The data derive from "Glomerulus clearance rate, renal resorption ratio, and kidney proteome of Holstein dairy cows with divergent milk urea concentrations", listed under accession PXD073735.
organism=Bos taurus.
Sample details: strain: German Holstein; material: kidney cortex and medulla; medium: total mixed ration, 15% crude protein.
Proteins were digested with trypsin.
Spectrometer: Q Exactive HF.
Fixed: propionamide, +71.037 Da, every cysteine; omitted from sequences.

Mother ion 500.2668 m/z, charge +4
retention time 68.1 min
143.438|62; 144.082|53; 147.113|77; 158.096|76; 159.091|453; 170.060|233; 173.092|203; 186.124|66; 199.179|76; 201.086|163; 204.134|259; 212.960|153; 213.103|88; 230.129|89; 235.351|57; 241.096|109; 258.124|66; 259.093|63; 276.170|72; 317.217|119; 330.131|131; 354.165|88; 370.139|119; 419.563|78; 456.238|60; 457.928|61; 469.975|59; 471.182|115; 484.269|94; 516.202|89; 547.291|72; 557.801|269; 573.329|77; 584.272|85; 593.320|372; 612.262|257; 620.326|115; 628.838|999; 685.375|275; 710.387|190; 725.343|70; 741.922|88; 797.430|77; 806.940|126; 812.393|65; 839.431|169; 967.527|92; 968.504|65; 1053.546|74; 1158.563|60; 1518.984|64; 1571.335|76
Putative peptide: WAEELIAAFKEHQQLGK, 0.99
Molecular formula: C92H140N24O26
Error: +0.5 ppm
Backbone bonds with an ion: 13 of 16
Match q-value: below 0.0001
Order not shown by the fragments: W1-A2
Ion assignments: 147.113 (y1+); 159.091 (imm(W)); 173.092 (int. AE-CO); 186.124 (y2-H2O+); 201.086 (int. AE); 204.134 (y2+); 230.129 (a2+); 258.124 (b2+); 259.093 (int. EE); 276.170 (int. FK); 317.217 (y3+); 330.131 (int. AEE); 419.563 (y11+++); 484.269 (y8++); 516.202 (b4+); 557.801 (y9++); 573.329 (y5+); 593.320 (y10++); 620.326 (y11-NH3++); 628.838 (y11++); 685.375 (y12++); 710.387 (y6+); 741.922 (y13++); 797.430 (y14-H2O++); 839.431 (y7+); 967.527 (y8+)